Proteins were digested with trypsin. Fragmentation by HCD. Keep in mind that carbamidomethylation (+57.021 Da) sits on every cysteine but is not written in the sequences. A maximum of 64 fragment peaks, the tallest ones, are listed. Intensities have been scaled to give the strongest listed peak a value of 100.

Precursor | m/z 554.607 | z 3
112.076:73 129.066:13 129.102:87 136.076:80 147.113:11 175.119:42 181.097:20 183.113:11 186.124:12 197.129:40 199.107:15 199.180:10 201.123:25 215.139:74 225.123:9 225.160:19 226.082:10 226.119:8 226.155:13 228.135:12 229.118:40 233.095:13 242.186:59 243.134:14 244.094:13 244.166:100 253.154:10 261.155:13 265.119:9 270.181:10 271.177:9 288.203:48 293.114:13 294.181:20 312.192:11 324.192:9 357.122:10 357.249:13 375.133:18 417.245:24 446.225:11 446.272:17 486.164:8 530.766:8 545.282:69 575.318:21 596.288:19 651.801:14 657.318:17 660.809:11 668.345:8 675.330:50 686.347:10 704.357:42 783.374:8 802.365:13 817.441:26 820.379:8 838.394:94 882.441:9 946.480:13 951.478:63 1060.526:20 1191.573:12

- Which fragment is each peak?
  147.11 (y(1)), 261.16 (y(2)), 446.27 (y(4)), 575.32 (y(5)), 704.36 (y(6)), 817.44 (y(7)), 946.48 (y(8)), 1060.53 (y(9)), 530.77 (y(9)++), 1191.57 (y(10)), 596.29 (y(10)++), 660.81 (y(11)++), 243.13 (b(2)), 129.10 (y(1)-H2O), 686.35 (y(6)-H2O), 651.80 (y(11)-H2O++), 225.12 (b(2)-H2O), 324.19 (b(3)-H2O), 215.14 (a(2)), 357.12 (int(EMN-H2O)), 375.13 (int(EMN))

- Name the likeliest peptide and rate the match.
  EIVEMNEIEEGKNK
Estimated confidence: 99%

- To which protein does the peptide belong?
  STE20-like serine/threonine-protein kinase (SLK, Q9H2G2), residues 604 to 617.

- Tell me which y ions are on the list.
  y1, y2, y4, y5, y6, y7, y8, y9, y10 and y11.

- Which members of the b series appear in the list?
  b2.